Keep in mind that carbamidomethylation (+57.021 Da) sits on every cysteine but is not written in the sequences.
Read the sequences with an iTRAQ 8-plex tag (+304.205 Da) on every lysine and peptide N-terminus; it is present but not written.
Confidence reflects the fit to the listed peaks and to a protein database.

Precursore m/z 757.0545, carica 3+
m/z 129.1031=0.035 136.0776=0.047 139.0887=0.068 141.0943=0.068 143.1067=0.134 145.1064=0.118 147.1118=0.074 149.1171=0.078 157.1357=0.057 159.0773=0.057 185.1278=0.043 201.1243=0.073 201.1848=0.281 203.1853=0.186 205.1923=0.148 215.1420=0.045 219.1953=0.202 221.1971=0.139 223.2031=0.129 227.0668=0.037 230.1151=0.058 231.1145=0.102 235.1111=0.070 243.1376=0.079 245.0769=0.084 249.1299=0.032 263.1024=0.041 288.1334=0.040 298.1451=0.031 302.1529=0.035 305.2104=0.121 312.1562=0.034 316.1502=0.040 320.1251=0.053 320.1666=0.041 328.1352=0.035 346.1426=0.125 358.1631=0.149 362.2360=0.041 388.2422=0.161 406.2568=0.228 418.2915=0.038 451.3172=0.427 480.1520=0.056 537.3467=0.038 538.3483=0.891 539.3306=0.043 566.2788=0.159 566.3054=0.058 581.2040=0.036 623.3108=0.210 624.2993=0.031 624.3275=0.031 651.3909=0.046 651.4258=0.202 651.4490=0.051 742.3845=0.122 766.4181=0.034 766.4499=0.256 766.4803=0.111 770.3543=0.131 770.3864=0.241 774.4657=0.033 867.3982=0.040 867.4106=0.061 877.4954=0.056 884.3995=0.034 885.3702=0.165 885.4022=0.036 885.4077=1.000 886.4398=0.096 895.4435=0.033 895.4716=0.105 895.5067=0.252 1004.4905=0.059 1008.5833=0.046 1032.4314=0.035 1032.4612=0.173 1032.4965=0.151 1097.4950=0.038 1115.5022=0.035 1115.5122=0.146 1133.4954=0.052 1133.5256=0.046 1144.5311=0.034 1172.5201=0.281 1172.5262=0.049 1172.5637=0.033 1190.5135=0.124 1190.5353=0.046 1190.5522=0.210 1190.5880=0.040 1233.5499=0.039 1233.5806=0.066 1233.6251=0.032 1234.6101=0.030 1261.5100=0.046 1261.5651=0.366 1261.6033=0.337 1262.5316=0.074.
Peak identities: 451.32 y1, 538.35 y2, 651.43 y3, 766.45 y4, 895.51 y5, 1008.58 y6, 406.26 b1, 623.31 b3, 770.39 b4, 885.41 b5, 1032.46 b6, 1133.53 b7, 1190.55 b8, 1261.57 b9, 877.50 y5-H2O, 867.40 b5-H2O, 1115.51 b7-H2O, 1172.53 b8-H2O, 742.38 a4, 1233.58 a9, 159.08 internal TG, 185.13 internal AI, 201.12 internal IS, 227.07 internal ED-H2O, 230.12 internal TGA, 245.08 internal ED, 263.10 internal FD, 316.15 internal DIS, 320.13 internal GFD, 480.15 internal CGFD, 305.21 cleaved tag
Assignment: TCGFDFTGAIEDISK (almost certain)
PTMs: only the fixed ones | Bond coverage: 13 of 14 | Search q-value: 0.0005 | Observed mass: 2268.142 Da | Residues whose order the peaks leave open: C2-G3

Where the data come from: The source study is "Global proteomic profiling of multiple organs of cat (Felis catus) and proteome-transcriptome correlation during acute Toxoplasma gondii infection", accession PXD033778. The sample originates from Felis catus. The sample: time: 7 days post-infection. Digested with trypsin. Instrument = TripleTOF 5600.